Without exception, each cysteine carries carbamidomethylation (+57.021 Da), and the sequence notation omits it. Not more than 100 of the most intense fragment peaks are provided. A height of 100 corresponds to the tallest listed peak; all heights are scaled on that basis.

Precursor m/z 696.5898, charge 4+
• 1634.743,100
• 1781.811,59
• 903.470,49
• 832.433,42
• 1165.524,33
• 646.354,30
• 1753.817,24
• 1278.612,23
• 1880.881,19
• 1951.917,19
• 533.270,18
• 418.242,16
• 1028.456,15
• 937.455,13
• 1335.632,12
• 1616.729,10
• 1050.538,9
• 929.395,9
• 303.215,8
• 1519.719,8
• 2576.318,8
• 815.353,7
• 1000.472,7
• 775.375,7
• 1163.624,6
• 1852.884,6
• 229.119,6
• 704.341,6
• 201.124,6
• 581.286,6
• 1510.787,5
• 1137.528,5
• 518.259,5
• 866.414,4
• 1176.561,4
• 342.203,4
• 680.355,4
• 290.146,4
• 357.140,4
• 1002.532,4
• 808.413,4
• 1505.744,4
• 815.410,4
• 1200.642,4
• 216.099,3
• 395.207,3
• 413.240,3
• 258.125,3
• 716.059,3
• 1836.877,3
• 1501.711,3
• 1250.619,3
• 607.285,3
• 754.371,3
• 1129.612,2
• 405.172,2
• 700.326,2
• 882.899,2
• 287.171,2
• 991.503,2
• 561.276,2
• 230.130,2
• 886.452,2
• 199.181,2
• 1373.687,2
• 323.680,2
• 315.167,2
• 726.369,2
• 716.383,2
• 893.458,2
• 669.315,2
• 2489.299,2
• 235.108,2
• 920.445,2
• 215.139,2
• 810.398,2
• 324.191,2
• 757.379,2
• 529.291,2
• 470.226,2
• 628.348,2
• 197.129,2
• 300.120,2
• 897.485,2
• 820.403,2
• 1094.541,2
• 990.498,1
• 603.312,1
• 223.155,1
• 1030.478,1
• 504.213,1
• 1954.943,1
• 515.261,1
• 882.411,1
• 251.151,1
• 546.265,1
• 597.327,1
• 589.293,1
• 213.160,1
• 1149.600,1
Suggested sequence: DRELGEDNVHIGPSDFVAWLDDRK
Posterior probability: 99%
PTMs: none | Calculated monoisotopic mass: 2782.3311 Da | Bonds covered: 16 of 23 | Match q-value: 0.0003 | Protein's organism: Streptomyces rimosus | Stretches of unproven order: D1-E6, P13-S14, R23-K24
Interpreted peaks: {"303.22": "y2", "418.24": "y3", "533.27": "y4", "646.35": "y5", "323.68": "y5(2+)", "832.43": "y6", "903.47": "y7", "1002.53": "y8", "1149.60": "y9", "1505.74": "y13", "700.33": "b6", "815.35": "b7", "929.40": "b8", "1028.46": "b9", "1165.52": "b10", "1278.61": "b11", "1335.63": "b12", "1519.72": "b14", "1634.74": "b15", "1781.81": "b16", "1880.88": "b17", "1951.92": "b18", "515.26": "y4-H2O", "628.35": "y5-H2O", "315.17": "y5-NH3(2+)", "815.41": "y6-NH3", "886.45": "y7-NH3", "1501.71": "b14-H2O", "1616.73": "b15-H2O", "882.41": "b16-H2O(2+)", "882.90": "b16-NH3(2+)", "1000.47": "a9", "1137.53": "a10", "1250.62": "a11", "1753.82": "a16", "1852.88": "a17", "201.12": "int(LD-CO)", "223.16": "int(HI-CO)", "229.12": "int(LD)", "230.13": "int(AW-CO)", "251.15": "int(HI)", "258.13": "int(AW)", "300.12": "int(PSD)", "357.14": "int(GPSD)"}

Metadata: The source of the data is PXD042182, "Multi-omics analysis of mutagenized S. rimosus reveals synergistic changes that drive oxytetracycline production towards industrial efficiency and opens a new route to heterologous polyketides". The sample comes from Streptomyces rimosus subsp. rimosus. Experimental condition: material: cells. The proteins had been digested by trypsin. Instrument = Q Exactive HF. Peaks come from MaxQuant's processed lists, in which most multiply charged fragments are given as 1+.